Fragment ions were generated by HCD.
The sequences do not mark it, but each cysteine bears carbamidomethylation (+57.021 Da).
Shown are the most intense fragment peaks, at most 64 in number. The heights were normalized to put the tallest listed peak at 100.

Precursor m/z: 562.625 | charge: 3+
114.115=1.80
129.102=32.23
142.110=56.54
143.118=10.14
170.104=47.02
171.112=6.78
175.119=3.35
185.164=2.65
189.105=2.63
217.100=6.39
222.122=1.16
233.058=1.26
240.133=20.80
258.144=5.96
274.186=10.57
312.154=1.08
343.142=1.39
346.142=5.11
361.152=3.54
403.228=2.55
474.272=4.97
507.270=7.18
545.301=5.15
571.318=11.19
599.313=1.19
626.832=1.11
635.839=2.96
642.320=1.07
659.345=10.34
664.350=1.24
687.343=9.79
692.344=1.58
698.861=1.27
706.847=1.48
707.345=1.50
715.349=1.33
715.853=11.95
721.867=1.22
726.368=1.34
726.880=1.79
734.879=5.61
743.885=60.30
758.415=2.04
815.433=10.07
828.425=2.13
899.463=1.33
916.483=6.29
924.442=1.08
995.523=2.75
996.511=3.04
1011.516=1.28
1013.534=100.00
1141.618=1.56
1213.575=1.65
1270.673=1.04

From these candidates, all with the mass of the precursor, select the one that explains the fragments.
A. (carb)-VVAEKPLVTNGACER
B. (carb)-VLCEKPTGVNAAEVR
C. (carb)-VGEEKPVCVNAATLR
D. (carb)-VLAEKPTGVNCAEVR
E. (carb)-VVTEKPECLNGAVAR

B = (carb)-VLCEKPTGVNAAEVR. Match counts for b and y ions: 2 for A, 17 for B, 2 for C, 7 for D and 2 for E.

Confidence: near certain
Fragment ions:
m/z 175.119: y1
m/z 274.186: y2
m/z 403.228: y3
m/z 545.301: y5
m/z 659.345: y6
m/z 758.415: y7
m/z 815.433: y8
m/z 916.483: y9
m/z 1013.534: y10
m/z 507.270: y10 2+
m/z 1141.618: y11
m/z 571.318: y11 2+
m/z 1270.673: y12
m/z 635.839: y12 2+
m/z 715.853: y13 2+
m/z 642.320: b12 2+
m/z 706.847: b13 2+
m/z 899.463: y9-NH3
m/z 995.523: y10-H2O
m/z 996.511: y10-NH3
m/z 626.832: y12-H2O 2+
m/z 707.345: y13-NH3 2+
m/z 240.133: internal-EK-H2O
m/z 258.144: internal-EK